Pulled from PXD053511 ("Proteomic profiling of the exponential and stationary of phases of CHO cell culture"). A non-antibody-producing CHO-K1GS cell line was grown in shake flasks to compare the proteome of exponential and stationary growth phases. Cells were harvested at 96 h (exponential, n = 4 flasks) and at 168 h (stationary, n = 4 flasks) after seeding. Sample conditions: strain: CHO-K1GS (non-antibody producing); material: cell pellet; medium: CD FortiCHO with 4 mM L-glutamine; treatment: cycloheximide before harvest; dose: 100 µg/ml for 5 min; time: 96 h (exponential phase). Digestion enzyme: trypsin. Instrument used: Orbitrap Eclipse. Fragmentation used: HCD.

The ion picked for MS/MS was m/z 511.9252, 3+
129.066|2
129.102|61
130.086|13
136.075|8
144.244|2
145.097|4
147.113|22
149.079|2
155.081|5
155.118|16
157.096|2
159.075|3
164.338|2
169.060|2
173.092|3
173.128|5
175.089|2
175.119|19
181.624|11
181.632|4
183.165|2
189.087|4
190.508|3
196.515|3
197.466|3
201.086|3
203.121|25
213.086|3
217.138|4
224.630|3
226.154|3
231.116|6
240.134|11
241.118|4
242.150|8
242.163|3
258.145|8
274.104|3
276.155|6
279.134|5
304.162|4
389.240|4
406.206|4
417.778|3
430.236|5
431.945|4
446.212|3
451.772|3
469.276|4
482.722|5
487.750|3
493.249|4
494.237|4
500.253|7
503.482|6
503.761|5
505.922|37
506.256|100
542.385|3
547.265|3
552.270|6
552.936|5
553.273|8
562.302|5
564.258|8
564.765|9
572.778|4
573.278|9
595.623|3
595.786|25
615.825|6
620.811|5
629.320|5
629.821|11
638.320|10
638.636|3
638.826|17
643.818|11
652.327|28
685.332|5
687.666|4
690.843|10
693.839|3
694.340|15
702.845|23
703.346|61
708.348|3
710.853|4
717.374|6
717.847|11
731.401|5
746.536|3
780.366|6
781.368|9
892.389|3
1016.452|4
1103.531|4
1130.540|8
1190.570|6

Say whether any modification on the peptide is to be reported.
No modifications to list.

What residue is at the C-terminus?
K, that is, lysine.

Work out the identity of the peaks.
* 129.102 = y1-H2O
* 130.086 = y1-NH3
* 147.113 = y1
* 203.121 = a2
* 231.116 = b2
* 258.145 = y4-NH3 2+
* 430.236 = y7 2+
* 487.750 = y8 2+
* 505.922 = prec-H2O 3+
* 552.270 = y9 2+
* 595.786 = y10 2+
* 643.818 = y11-NH3 2+
* 652.327 = y11 2+
* 717.847 = y12 2+
* 731.401 = y6
* 1103.531 = y9
* 1190.570 = y10

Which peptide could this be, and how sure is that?
VMISEDQAQEQKK, confident

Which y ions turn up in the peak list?
y1, y6, y7, y8, y9, y10, y11 and y12.

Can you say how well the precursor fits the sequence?
Since the calculated m/z is 511.9241, the error works out to +2.2 ppm.

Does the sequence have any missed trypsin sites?
Yes; the enzyme missed 1, after K12.

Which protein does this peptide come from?
Cytoskeleton-associated protein 2 (I79_010080, G3HHJ3), residues 68 to 80; it is shared, with other genes numbering 3.